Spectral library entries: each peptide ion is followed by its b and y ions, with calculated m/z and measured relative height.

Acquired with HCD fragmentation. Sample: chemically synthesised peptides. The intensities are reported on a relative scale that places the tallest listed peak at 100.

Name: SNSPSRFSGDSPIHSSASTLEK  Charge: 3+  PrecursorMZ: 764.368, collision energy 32
147.113/62.8 "y1"
202.082/29.1 "b2"
276.155/31.4 "y2"
289.114/15.8 "b3"
480.243/82.3 "y9^2"
577.319/12.5 "y5"
585.312/22.1 "y11^2"
610.271/14.5 "b12^2"
628.828/67.7 "y12^2"
758.368/44.8 "y15^2"
778.858/29.6 "b15^2"
822.420/99.0 "y8"
857.893/26.9 "b17^2"
901.409/16.0 "b18^2"
951.932/13.5 "b19^2"
959.479/62.8 "y9"
1001.995/16.9 "y19^2"
1008.474/11.6 "b20^2"
1035.449/100.0 "b10"
1072.563/13.3 "y10"
1072.996/30.5 "b21^2"
1122.481/46.2 "b11"
1332.618/65.7 "b13"

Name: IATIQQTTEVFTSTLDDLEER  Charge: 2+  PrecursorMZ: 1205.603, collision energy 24
175.119/11.1 "y1"
286.176/16.9 "b3"
304.162/14.6 "y2"
399.260/12.8 "b4"
433.204/17.3 "y3"
527.319/14.3 "b5"
546.288/11.7 "y4"
655.377/13.6 "b6"
661.315/12.5 "y5"
756.425/13.8 "b7"
776.342/25.2 "y6"
889.426/15.9 "y7"
986.515/14.0 "b9"
990.474/21.2 "y8"
1006.476/10.4 "y17^2"
1063.018/3.8 "y18^2"
1077.506/37.6 "y9"
1085.584/30.6 "b10"
1178.554/54.2 "y10"
1232.652/12.7 "b11"
1325.622/100.0 "y11"
1333.700/5.2 "b12"
1424.690/42.6 "y12"
1553.733/23.0 "y13"
1654.781/21.9 "y14"
1755.828/19.6 "y15"
1883.887/6.9 "y16"

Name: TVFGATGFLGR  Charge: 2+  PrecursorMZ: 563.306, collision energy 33
175.119/3.0 "y1"
201.123/27.1 "b2"
232.140/3.2 "y2"
325.685/1.1 "y6^2"
345.224/4.1 "y3"
348.192/1.1 "b3"
405.213/1.5 "b4"
463.248/2.5 "y9^2"
492.293/4.6 "y4"
549.314/20.3 "y5"
650.362/31.6 "y6"
721.399/14.5 "y7"
778.421/56.1 "y8"
925.489/100.0 "y9"
1024.557/0.9 "y10"

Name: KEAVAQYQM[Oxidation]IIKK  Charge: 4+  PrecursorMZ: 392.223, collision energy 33
147.113/75.0 "y1"
250.147/2.2 "b5^2"
251.192/2.6 "y4^2"
258.145/41.5 "b2"
275.208/70.9 "y2"
313.849/1.5 "y7^3"
314.177/1.3 "b6^2"
324.709/5.0 "y5^2"
329.182/70.2 "b3"
388.292/32.3 "y3"
388.739/10.0 "y6^2"
428.250/100.0 "b4"
470.270/29.7 "y7^2"
499.287/31.2 "b5"
501.376/17.1 "y4"
534.299/1.5 "y8^2"
569.818/2.7 "y9^2"
627.346/5.4 "b6"
648.411/19.5 "y5"
776.470/8.1 "y6"
939.533/4.0 "y7"

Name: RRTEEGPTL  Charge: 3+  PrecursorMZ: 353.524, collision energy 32
132.102/28.1 "y1"
157.108/1.8 "b2^2"
207.632/1.7 "b3^2"
233.150/1.2 "y2"
272.154/18.5 "b4^2"
336.675/40.5 "b5^2"
365.186/100.0 "b6^2"
413.712/17.3 "b7^2"
464.236/2.9 "b8^2"
672.342/2.1 "b5"
729.364/3.5 "b6"

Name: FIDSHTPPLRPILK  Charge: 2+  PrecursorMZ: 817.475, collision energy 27
147.113/5.6 "y1"
586.369/7.5 "y10^2"
600.278/16.7 "b5"
629.885/23.3 "y11^2"
687.399/13.7 "y12^2"
701.325/46.1 "b6"
744.422/15.0 "b13^2"
933.624/100.0 "y8"
1034.672/28.7 "y9"

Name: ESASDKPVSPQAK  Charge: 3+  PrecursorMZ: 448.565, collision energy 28
147.113/11.1 "y1"
217.082/12.1 "b2"
218.150/8.2 "y2"
222.134/25.5 "y4^2"
265.650/5.9 "y5^2"
363.711/19.0 "y7^2"
427.758/16.5 "y8^2"
443.261/72.0 "y4"
485.272/19.9 "y9^2"
528.788/100.0 "y10^2"
530.293/66.7 "y5"
564.306/70.5 "y11^2"
607.822/16.8 "y12^2"
629.362/15.5 "y6"
726.414/63.0 "y7"

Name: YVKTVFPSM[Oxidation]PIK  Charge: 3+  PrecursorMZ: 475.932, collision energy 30
147.113/11.9 "y1"
260.197/1.1 "y2"
263.139/11.9 "b2"
344.689/51.7 "y6^2"
357.250/30.6 "y3"
391.234/3.2 "b3"
418.223/4.2 "y7^2"
492.282/11.5 "b4"
504.285/11.6 "y4"
582.328/9.7 "y10^2"
640.341/1.7 "b11^2"
688.370/100.0 "y6"
738.419/9.0 "b6"
835.438/4.3 "y7"
934.507/1.1 "y8"
1035.554/1.9 "y9"

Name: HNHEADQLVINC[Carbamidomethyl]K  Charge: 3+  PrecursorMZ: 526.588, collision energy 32
147.113/13.8 "y1"
195.088/4.6 "b3^2"
252.109/9.6 "b2"
259.609/32.3 "b4^2"
295.128/18.8 "b5^2"
307.143/36.6 "y2"
352.641/48.6 "b6^2"
389.168/15.0 "b3"
416.670/100.0 "b7^2"
421.186/54.5 "y3"
473.212/31.8 "b8^2"
518.211/8.2 "b4"
522.747/7.4 "b9^2"
534.270/85.6 "y4"
589.248/10.2 "b5"
633.339/67.4 "y5"
704.275/28.2 "b6"
746.423/25.0 "y6"
832.333/46.1 "b7"
874.482/5.2 "y7"
945.417/12.1 "b8"
989.508/5.6 "y8"

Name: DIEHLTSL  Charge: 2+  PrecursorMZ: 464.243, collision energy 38
110.071/100.0 "immonium H"
132.102/88.7 "y1"
219.134/51.7 "y2"
229.118/16.3 "b2"
248.114/1.7 "b4^2"
320.182/1.4 "y3"
358.161/3.3 "b3"
495.220/88.0 "b4"
570.325/3.5 "y5"
608.304/25.0 "b5"
699.367/1.7 "y6"
709.352/7.8 "b6"

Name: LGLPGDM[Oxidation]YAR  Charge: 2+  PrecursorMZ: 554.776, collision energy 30
171.113/4.5 "b2"
175.119/1.2 "y1"
246.156/0.3 "y2"
284.197/2.6 "b3"
364.655/0.2 "y6^2"
409.219/1.0 "y3"
413.182/100.0 "y7^2"
469.724/4.6 "y8^2"
556.255/2.5 "y4"
671.282/2.2 "y5"
728.303/9.6 "y6"
825.356/37.0 "y7"
938.440/0.6 "y8"
995.461/3.5 "y9"